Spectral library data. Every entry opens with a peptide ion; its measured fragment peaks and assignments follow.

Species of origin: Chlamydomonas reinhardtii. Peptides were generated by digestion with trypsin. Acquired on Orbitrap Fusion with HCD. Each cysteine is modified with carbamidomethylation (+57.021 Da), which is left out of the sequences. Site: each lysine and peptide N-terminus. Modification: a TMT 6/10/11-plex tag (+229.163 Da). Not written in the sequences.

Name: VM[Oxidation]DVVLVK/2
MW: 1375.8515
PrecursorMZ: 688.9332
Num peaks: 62
110.071 12
136.075 11
173.470 36
175.119 10
230.170 98 tag ion
248.180 11
272.173 13
279.134 23
301.244 82 a1
329.239 55 b1
371.242 10
376.276 87 y1
475.345 35 y2
505.324 11
527.303 54 b3-CH4SO
527.757 11
534.310 11
542.367 15
545.804 10
588.429 45 y3
591.304 37 b3
603.376 17
617.306 16
626.376 17 b4-CH4SO
630.330 12
647.390 11
652.343 18
656.436 71
656.935 999 precursor-CH4SO^2+
667.392 11
667.917 11
679.930 11 precursor-H2O^2+
681.422 24
705.430 20
708.880 11
718.427 17
725.445 22 b5-CH4SO
786.571 62 y5
789.447 24 b5
838.530 31 b6-CH4SO
839.515 11
846.483 32
850.943 17
896.423 15
901.605 22 y6
902.522 21 b6
937.600 26
945.550 15
953.537 18
984.633 47 y7-CH4SO
1001.584 24 b7
1048.630 17 y7
1059.605 12
1083.704 19
1155.729 66
1157.747 34
1158.741 72
1217.663 13
1218.688 18
1219.725 47
1221.733 22
1222.748 41
Conf.: almost certain, 99%

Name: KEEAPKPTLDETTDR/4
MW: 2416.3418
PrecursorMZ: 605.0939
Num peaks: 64
158.092 42 y1-NH3
173.477 55
175.119 466 y1
230.171 126 tag ion
273.120 41 y2-NH3
280.222 46
294.219 40 b1^2+
358.739 107 b2^2+
409.265 44
423.260 198 b3^2+
444.783 73
448.292 57
457.627 190 b6^3+
458.290 42
458.780 169 b4^2+
492.242 102 y4
523.659 79 b8^3+
561.356 95 b9^3+
583.664 73
593.845 65
594.091 244
594.341 198
599.367 64
599.698 554 b10^3+
600.594 209 precursor-H2O^4+
600.841 224 precursor-NH3^4+
607.370 98
608.875 82
609.385 49
621.286 307 y5
633.383 40
642.712 208 b11^3+
667.396 41
670.393 46
676.396 93 b12^3+
685.936 52 b6^2+
686.436 54 b6^2+ iso1
704.076 49
710.078 45 b13^3+
730.068 122
736.311 93 y6
742.412 82 y11-H2O^2+
748.086 135
748.419 759 b14^3+
751.409 200 y11^2+
753.752 93
754.082 999
764.754 44
786.927 135 y12^2+
820.479 67
821.979 54
849.395 62 y7
851.453 52 y13^2+
915.964 64 y14^2+
916.543 62 b4
950.445 44 y8
1043.555 73
1044.075 54
1045.072 102
1045.559 65
1047.500 259 y9
1052.052 87
1054.576 51
1055.065 106
Conf.: almost certain, 99%

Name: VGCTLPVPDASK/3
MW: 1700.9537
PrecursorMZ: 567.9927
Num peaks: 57
169.134 151 internal-PV-CO
173.471 11
185.092 65 internal-PD-CO
197.129 47 internal-PV
213.087 142 internal-PD
230.171 63 tag ion
269.663 88
278.177 13
278.669 40
284.124 60 internal-PDA
301.171 18
301.244 15 a1
310.176 23
312.208 10
315.168 29
324.173 34
329.239 32 b1
364.712 36 y5-H2O^2+
366.718 11
371.158 13 internal-PDAS
371.710 52
373.215 17
373.716 426 y5^2+
376.276 112 y1
380.715 27
386.261 23 b2
455.283 30
463.309 205 y2
518.291 13 a3
533.346 14
534.346 441 y3
535.872 64
546.292 94 b3
556.333 13
589.295 14
603.313 42
619.345 74 a4
629.329 141 b4-H2O
631.361 20 y4-H2O
646.339 25
647.340 563 b4
649.373 379 y4
688.405 11
716.400 35
728.419 27 y5-H2O
732.430 157 a5
742.412 41 b5-H2O
745.424 38
746.427 999 y5
759.423 32
760.424 810 b5
813.479 11
845.496 36 y6
857.478 63 b6
928.552 117 a7
942.549 97 y7
956.547 255 b7
Conf.: almost certain, 99%